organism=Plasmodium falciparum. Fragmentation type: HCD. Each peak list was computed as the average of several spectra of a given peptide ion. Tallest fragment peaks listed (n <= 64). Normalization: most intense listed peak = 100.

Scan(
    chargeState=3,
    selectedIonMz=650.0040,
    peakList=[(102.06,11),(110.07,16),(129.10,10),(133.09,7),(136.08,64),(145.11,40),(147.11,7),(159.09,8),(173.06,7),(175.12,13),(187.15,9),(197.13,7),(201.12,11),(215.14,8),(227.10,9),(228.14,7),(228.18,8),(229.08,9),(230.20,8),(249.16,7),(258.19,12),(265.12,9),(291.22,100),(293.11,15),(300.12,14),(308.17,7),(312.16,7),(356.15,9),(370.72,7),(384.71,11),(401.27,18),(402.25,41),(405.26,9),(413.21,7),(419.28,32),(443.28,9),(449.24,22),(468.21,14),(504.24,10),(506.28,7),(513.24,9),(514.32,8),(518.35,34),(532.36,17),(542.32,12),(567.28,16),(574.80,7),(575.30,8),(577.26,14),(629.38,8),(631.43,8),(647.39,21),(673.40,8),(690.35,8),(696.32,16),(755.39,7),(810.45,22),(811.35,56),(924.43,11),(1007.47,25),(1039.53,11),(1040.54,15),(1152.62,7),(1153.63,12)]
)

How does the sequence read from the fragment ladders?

A precursor at m/z 650.0040 with charge 3+ means a neutral mass of 1946.990 Da.

y ladder from the C-terminus, baseline water + proton = 19.018:
y1 291.22: +272.20 = K(+144.10)
y2 419.28: +128.06 = Q
y3 518.35: +99.07 = V
y4 647.39: +129.04 = E
y5 810.45: +163.06 = Y
MH+ exceeds the last y ion by 1137.55, corresponding to residues left unassigned

b series (read from the N-terminus; start 1.007, a proton):
b1 308.17: +307.16 = Y with the terminal +144.10
b(n) 468.21: +160.04 = maybe C + G; order not shown
b(n) 567.28: +99.07 = V
b(n) 696.32: +129.04 = E
b(n) 811.35: +115.03 = D
b(n) 924.43: +113.08 = L/I

b 924.43 plus y 810.45 differs from the neutral mass plus two protons by 214.12 = maybe L/I + T; order not shown

What the steps support is [iTRAQ4plex]-Y(160.04 Da)VEDL(214.12 Da)YEVQK[iTRAQ4plex]; they leave the rest open. L = Leu or Ile.

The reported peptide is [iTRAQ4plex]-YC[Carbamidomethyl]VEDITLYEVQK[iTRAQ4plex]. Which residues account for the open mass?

160.04 = C[Carbamidomethyl] (calculated 160.031)
214.12 = TL (calculated 214.132)
Whole peptide: calculated 1946.990 Da, measured 1946.990.

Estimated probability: 0.99
Explained peaks: 102.06 -> immonium E | 136.08 -> immonium Y | 145.11 -> whole tag | 187.15 -> internal IT-CO | 197.13 -> internal IT-H2O | 215.14 -> internal IT | 228.14 -> internal VQ | 265.12 -> internal YE-CO | 291.22 -> y1 | 293.11 -> internal YE | 308.17 -> b1 | 401.27 -> y2-H2O | 402.25 -> y2-NH3 | 419.28 -> y2 | 468.21 -> b2 | 518.35 -> y3 | 567.28 -> b3 | 629.38 -> y4-H2O | 647.39 -> y4 | 696.32 -> b4 | 810.45 -> y5 | 811.35 -> b5 | 924.43 -> b6 | 1007.47 -> b7-H2O